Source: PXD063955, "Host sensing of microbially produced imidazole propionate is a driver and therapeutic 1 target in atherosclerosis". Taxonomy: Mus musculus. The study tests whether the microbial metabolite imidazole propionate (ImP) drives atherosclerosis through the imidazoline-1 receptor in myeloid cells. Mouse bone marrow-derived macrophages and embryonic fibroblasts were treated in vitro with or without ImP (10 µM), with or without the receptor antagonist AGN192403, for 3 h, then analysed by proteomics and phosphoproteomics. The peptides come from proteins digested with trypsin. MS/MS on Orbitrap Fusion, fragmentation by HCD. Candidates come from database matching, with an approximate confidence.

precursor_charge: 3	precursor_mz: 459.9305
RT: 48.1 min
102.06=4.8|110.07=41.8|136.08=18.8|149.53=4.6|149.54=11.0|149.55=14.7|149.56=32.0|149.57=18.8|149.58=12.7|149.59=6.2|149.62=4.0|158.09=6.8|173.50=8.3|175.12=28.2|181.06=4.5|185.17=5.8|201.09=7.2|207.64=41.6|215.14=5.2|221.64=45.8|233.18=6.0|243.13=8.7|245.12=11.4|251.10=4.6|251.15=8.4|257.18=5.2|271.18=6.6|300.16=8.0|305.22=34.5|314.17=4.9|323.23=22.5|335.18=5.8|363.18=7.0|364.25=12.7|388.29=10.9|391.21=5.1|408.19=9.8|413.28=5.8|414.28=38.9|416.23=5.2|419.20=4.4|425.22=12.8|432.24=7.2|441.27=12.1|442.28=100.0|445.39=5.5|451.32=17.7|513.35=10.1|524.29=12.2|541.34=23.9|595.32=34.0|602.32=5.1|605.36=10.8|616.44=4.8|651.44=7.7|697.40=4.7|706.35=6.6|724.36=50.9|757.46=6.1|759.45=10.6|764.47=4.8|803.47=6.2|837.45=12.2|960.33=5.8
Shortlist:
  [+304.2071]-HVIEAVYSR - very strong, 99%
Modifications: a TMTpro tag on the N-terminus; Chemical formula: C56[13C]7H101N15[15N]2O17; Calculated monoisotopic mass: 1376.7737 Da; Bonds covered: 7 of 8; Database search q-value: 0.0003; Taxon: Mus musculus; Precursor neutral mass: 1376.770 Da
Labelled peaks:
102.06=4.8 imm(E)|110.07=41.8 imm(H)|136.08=18.8 imm(Y)|149.53=4.6 unassigned|149.54=11.0 unassigned|149.55=14.7 unassigned|149.56=32.0 unassigned|149.57=18.8 unassigned|149.58=12.7 unassigned|149.59=6.2 unassigned|149.62=4.0 unassigned|158.09=6.8 y1-NH3|173.50=8.3 unassigned|175.12=28.2 y1|181.06=4.5 unassigned|185.17=5.8 unassigned|201.09=7.2 internal-EA|207.64=41.6 unassigned|215.14=5.2 internal-IE-CO|221.64=45.8 b1++|233.18=6.0 unassigned|243.13=8.7 internal-IE|245.12=11.4 y2-NH3|251.10=4.6 internal-YS|251.15=8.4 unassigned|257.18=5.2 unassigned|271.18=6.6 b2++|300.16=8.0 internal-EAV|305.22=34.5 cleaved tag|314.17=4.9 internal-IEA|323.23=22.5 unassigned|335.18=5.8 unassigned|363.18=7.0 unassigned|364.25=12.7 unassigned|388.29=10.9 unassigned|391.21=5.1 unassigned|408.19=9.8 y3-NH3|413.28=5.8 unassigned|414.28=38.9 a1|416.23=5.2 unassigned|419.20=4.4 unassigned|425.22=12.8 y3|432.24=7.2 unassigned|441.27=12.1 unassigned|442.28=100.0 b1|445.39=5.5 unassigned|451.32=17.7 unassigned|513.35=10.1 a2|524.29=12.2 y4|541.34=23.9 b2|595.32=34.0 y5|602.32=5.1 unassigned|605.36=10.8 unassigned|616.44=4.8 unassigned|651.44=7.7 unassigned|697.40=4.7 unassigned|706.35=6.6 y6-H2O|724.36=50.9 y6|757.46=6.1 unassigned|759.45=10.6 unassigned|764.47=4.8 unassigned|803.47=6.2 unassigned|837.45=12.2 y7|960.33=5.8 unassigned